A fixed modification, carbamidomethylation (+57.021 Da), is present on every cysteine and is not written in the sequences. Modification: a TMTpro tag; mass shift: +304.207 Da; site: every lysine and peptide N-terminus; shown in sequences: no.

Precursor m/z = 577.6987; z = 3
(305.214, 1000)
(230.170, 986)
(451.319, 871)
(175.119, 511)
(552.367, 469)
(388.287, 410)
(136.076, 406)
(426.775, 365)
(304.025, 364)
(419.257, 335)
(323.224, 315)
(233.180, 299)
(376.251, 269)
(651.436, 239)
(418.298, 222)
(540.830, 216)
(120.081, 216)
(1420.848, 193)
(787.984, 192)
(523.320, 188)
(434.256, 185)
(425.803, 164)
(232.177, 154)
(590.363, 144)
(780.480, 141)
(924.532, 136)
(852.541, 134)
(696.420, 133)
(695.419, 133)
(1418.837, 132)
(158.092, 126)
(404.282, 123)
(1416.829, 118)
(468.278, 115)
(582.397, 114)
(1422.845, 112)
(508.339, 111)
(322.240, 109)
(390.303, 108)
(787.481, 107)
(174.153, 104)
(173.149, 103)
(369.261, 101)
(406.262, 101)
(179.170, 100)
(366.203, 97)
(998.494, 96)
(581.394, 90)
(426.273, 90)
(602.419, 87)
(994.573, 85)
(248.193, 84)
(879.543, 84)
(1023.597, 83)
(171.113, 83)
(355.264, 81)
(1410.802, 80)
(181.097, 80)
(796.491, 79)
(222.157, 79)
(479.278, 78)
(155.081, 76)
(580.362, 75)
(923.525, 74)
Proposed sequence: KDVEVTK
Confidence: 99%
Chemical formula: C59[13C]21H138N12[15N]6O22
Theoretical neutral mass: 1730.0760 Da
Precursor mass error: -1.0 ppm
Matched intensity: 30%
Bonds covered: 6 of 6
Protein match: Electrogenic aspartate/glutamate antiporter SLC25A13, mitochondrial (Slc25a13, F1LZW6)
Protein positions: 245-251
Taxon: Rattus norvegicus
Observed mass: 1730.074 Da
Interpreted peaks: 451.319: y(1) +K; 552.367: y(2) +T; 651.436: y(3) +V; 780.480: y(4) +E; 879.543: y(5) +V; 994.573: y(6) +D; 369.261: b(1) 2+ +K; 852.541: b(2) +D; 426.775: b(2) 2+; 540.830: b(4) 2+ +VE; 590.363: b(5) 2+ +V; 305.214: tag ion

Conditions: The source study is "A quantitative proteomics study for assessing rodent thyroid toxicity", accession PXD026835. The sample was sourced from Rattus norvegicus. Experimental condition: strain: Wistar (RjHan:WI), male; material: liver; fraction: 2. Enzyme: trypsin. MS/MS on Q Exactive HF, fragmentation by HCD.